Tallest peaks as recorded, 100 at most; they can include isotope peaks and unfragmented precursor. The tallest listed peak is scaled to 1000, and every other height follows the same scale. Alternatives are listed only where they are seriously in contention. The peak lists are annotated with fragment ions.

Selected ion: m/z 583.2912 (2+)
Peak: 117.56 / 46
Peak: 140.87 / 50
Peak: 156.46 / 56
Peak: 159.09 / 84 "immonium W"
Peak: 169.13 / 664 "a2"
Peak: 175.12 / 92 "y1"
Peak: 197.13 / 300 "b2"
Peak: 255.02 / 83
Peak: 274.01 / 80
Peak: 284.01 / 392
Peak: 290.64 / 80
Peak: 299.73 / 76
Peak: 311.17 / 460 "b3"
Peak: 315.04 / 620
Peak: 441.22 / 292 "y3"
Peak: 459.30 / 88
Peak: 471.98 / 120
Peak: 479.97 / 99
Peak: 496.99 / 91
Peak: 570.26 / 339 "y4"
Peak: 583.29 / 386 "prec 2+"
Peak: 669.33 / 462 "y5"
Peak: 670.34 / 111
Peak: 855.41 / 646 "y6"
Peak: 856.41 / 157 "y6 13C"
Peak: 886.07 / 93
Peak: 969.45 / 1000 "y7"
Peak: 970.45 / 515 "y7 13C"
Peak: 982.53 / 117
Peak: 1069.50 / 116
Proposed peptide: PVNWVEHER [99%]
Elemental formula: C52H76N16O15; Matched intensity: 70%; Bond coverage: 6 of 8; Protein's organism: Homo sapiens

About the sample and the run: The sample was sourced from Homo sapiens. Method used for fragmentation: HCD.